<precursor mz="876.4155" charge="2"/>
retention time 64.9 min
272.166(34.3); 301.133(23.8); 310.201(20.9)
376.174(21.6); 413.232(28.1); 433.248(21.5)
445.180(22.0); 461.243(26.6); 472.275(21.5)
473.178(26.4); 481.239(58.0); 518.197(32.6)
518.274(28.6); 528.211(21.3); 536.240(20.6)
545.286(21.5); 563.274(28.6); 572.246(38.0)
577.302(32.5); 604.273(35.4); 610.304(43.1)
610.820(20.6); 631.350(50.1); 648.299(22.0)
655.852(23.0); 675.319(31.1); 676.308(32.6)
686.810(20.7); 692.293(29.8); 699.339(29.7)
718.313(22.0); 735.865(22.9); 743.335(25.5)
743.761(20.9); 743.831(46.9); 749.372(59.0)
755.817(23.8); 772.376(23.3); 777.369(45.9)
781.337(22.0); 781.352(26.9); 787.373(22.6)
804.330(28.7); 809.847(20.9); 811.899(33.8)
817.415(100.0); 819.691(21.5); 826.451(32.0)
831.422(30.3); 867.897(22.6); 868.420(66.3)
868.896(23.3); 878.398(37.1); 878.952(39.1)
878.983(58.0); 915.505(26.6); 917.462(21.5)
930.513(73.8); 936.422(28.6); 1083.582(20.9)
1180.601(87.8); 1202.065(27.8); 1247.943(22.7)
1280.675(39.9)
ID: TPNC[Carbamidomethyl]VSYLGELGQWK
Reliability: very high
Could also be: none found
Mods: carbamidomethylation on C4 | Elemental formula: C78H118N20O24S | Precursor error: -10.5 ppm | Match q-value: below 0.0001 | Precursor neutral mass: 1750.816 Da | Order taken from the database: T1-P2, N3-C4, S6-Y7, G9-E10, Q13-K15
Ion assignments: {"a4": 445.180, "y3": 461.243, "b4": 473.178, "y4": 518.274, "b5": 572.246, "y5": 631.350, "y13²⁺": 777.369, "b7-H2O": 804.330, "y7": 817.415, "precursor-NH3²⁺": 867.897, "y8": 930.513, "y10": 1180.601}

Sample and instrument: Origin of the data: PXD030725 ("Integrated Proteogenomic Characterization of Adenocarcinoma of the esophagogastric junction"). The sample comes from Homo sapiens. Sample details: material: esophagogastric junction tissue. For digestion, trypsin was used. Measured on autoflex.